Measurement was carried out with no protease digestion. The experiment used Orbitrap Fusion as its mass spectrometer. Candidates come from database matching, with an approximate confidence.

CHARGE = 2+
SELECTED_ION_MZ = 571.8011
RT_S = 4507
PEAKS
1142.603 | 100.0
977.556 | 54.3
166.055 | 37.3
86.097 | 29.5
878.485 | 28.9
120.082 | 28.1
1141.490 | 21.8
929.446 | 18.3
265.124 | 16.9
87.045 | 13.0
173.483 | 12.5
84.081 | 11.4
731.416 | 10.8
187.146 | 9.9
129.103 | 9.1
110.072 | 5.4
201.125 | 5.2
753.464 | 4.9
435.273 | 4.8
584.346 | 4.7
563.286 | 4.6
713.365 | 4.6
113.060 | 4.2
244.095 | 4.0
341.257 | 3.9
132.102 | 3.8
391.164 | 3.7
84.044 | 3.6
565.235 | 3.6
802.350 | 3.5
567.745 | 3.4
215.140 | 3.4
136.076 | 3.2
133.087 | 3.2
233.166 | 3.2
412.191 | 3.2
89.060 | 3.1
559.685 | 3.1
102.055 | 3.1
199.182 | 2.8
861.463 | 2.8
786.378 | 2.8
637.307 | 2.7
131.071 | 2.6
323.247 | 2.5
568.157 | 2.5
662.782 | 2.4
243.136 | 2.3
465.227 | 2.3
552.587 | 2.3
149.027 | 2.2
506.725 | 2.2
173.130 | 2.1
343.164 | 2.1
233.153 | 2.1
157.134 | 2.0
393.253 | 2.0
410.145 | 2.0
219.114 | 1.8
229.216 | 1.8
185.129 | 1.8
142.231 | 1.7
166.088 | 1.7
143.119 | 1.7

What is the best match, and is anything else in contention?
KLVDQFFVM(+15.99), very strong

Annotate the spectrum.
84.044 = imm(Q-NH3), 84.081 = imm(K-NH3), 86.097 = imm(L/I), 102.055 = y1-CH4SO, 120.082 = imm(F), 166.055 = y1, 201.125 = y2-CH4SO, 244.095 = internal-DQ, 265.124 = y2, 323.247 = b3-H2O, 341.257 = b3, 343.164 = internal-VDQ, 391.164 = internal-DQF, 412.191 = y3, 563.286 = prec-NH3^2, 584.346 = b5, 731.416 = b6, 802.350 = y6, 861.463 = b7-NH3, 878.485 = b7, 977.556 = b8, 1142.603 = prec

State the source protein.
Dedicator of cytokinesis protein 4 (DOCK4, Q8N1I0), residues 1575 to 1583.